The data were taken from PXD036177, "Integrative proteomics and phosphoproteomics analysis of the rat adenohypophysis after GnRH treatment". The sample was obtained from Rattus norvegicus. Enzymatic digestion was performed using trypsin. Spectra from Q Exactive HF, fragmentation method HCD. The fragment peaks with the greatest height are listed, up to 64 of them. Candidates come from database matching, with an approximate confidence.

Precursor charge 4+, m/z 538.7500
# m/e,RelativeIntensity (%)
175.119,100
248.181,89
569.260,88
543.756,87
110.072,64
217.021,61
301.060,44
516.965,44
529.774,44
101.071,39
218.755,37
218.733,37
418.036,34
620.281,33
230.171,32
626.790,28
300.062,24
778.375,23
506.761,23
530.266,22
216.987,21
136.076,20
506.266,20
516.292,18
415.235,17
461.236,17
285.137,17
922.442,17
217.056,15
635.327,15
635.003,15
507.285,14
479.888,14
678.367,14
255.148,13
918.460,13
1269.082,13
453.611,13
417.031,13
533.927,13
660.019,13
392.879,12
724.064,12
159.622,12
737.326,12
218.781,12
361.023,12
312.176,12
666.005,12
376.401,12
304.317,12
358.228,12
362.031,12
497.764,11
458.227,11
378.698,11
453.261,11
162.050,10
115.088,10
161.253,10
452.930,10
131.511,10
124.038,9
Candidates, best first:
* (+229.16)-C(+57.02)APGYHGNPSQGQPC(+57.02)HR [0.90]
Chemical formula: C86[13C]4H135N30[15N]O27S2; Calculated monoisotopic mass: 2150.9690 Da; Error: +0.9 ppm; Cleavages seen: 7 of 16; Protein: Heparan sulfate proteoglycan 2 (Hspg2, F1LTJ5); Protein positions: 1265-1281; Residues whose order the peaks leave open: C1-A2, P3-Y5, G7-N8, P9-Q13, P14-C15
What each peak is: Imm-Q 101.071, Imm-H 110.072, Imm-Y 136.076, y(1) 175.119, intact tag 230.171, y(4)^2 285.137, y(2) 312.176, b(6)^2 458.227, b(2) 461.236, b(8)^2 543.756, y(4) 569.260, b(10)-H2O^2 626.790, y(6)-NH3 737.326, b(5) 778.375